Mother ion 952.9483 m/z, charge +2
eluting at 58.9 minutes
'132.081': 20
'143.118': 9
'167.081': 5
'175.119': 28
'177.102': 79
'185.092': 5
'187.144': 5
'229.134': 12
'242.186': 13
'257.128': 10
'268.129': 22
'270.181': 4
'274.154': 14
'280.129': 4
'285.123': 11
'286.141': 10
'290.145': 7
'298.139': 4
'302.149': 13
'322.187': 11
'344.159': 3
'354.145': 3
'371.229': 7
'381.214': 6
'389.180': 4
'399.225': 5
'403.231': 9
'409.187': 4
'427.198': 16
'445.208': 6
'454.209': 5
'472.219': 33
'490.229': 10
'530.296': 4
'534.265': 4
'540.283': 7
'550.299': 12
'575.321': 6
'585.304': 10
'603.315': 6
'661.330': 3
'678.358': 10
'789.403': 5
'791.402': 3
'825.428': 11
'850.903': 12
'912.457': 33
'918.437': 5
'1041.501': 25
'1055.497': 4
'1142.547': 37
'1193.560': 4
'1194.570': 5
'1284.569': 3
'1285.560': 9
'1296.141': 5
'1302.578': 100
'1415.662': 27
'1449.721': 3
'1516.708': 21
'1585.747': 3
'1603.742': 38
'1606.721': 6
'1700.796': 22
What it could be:
#1 (+57.02)-FPSTIC(+57.02)TESFQFLDR [0.70]
Measured neutral mass: 1903.882 Da
What each peak is: 1302.578 (y10); 177.102 (a1); 1603.742 (y13); 1142.547 (y9); 912.457 (y7); 472.219 (b4-H2O); 175.119 (y1); 1415.662 (y11); 1041.501 (y8); 268.129 (int PST-H2O); 1700.796 (y14); 1516.708 (y12); 274.154 (a2); 302.149 (b2); 850.903 (y14++); 550.299 (y4); 825.428 (y6); 490.229 (b4); 585.304 (b5-H2O); 678.358 (y5); 286.141 (int PST); 1285.560 (y10-NH3); 403.231 (y3); 290.145 (y2); 603.315 (b5); 575.321 (a5); 399.225 (int PSTI); 167.081 (int PS-H2O); 185.092 (int PS); 389.180 (b3); 661.330 (y5-NH3); 1284.569 (y10-H2O)

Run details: Sample origin: Homo sapiens. Experimental condition: strain: HEK293T; material: cells; treatment: paclitaxel (mitotic arrest); time: mitosis; medium: DMEM with 10% fetal bovine serum; extract: anti-FLAG immunoprecipitation, in-gel digest. The sample was digested using trypsin. The peptide ions were fragmented by HCD; the mass spectrometer was Q Exactive HF.